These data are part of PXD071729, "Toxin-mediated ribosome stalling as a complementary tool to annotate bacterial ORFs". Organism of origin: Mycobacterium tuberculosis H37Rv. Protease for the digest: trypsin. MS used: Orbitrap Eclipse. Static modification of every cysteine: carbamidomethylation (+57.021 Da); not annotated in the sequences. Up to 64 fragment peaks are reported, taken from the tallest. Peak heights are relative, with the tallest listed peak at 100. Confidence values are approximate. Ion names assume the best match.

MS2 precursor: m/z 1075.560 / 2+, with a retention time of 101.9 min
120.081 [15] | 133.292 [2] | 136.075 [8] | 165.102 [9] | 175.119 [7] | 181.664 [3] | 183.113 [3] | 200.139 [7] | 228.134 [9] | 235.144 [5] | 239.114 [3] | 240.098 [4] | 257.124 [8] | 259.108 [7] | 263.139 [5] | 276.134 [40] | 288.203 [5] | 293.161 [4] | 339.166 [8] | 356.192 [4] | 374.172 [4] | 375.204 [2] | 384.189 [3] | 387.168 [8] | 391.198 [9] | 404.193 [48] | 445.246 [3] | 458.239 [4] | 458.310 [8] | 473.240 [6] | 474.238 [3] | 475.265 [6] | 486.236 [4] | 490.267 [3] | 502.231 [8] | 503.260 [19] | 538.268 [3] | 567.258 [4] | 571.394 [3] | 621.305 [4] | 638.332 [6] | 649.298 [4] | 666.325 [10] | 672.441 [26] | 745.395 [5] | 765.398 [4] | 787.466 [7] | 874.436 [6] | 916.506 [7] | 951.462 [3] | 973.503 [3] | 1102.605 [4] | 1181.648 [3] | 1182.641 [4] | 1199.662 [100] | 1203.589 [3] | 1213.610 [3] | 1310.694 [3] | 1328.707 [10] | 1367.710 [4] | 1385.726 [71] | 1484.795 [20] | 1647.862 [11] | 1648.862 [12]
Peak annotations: 175.119 [y1], 288.203 [y2], 458.310 [y4], 571.394 [y5], 672.441 [y6], 787.466 [y7], 916.506 [y8], 1102.605 [y10], 1199.662 [y11], 1328.707 [y12], 1385.726 [y13], 1484.795 [y14], 1647.862 [y15], 276.134 [b2], 404.193 [b3], 503.260 [b4], 666.325 [b5], 765.398 [b6], 951.462 [b8], 1181.648 [y11-H2O], 1182.641 [y11-NH3], 1310.694 [y12-H2O], 1367.710 [y13-H2O], 259.108 [b2-NH3], 387.168 [b3-NH3], 486.236 [b4-NH3], 649.298 [b5-NH3], 475.265 [a4], 638.332 [a5], 200.139 [QV-CO internal], 228.134 [QV internal], 235.144 [VY-CO internal], 257.124 [QQ internal], 263.139 [VY internal], 356.192 [QQV internal], 391.198 [QVY internal], 490.267 [QVYV internal], 120.081 [Imm-F], 136.075 [Imm-Y], 1648.862 [y15 M+1]
Sequence: FQQVYVGEPSVEDTIGILR 0.99
Modifications: none; Theoretical neutral mass: 2149.1055 Da; Bonds covered: 15 of 18; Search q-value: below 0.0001; Order taken from the database: F1-Q2, S10-V11, G16-I17